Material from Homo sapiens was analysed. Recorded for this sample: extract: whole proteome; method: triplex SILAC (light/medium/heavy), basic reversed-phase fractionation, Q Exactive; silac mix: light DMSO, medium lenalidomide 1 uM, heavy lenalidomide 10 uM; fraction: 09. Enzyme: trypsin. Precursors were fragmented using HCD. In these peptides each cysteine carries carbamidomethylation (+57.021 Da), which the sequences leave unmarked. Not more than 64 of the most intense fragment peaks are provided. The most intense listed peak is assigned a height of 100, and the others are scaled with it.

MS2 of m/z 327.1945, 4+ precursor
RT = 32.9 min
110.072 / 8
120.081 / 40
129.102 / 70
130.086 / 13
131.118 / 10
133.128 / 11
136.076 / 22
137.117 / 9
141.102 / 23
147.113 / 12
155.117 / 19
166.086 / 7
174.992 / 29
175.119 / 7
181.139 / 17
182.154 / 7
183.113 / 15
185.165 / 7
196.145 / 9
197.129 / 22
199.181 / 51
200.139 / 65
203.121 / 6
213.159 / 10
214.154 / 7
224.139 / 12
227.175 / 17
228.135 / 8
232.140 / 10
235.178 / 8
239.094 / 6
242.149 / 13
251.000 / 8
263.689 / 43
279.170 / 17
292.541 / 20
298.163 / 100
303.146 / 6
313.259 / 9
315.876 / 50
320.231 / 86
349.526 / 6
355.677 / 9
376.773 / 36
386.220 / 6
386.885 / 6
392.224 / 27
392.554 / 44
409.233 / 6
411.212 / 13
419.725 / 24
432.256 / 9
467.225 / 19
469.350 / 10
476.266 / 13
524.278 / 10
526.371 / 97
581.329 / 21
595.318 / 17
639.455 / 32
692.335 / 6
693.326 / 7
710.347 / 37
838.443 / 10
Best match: LQLIKDYREK
Reliability: near certain, 99%
Molecular formula: C59H100N16O17
Precursor mass error: +2.8 ppm
Observed mass: 1304.749 Da
Assigned peaks: y1-18 129.102, y1-17 130.086, immonium Y 136.076, y1 147.113, a2 214.154, b2-18 224.139, b2 242.149, y4(2+) 298.163, y5(2+) 355.677, y6-17(2+) 411.212, y6(2+) 419.725, y3 432.256, y7(2+) 476.266, y4 595.318, y5-18 692.335, y5-17 693.326, y5 710.347, y6 838.443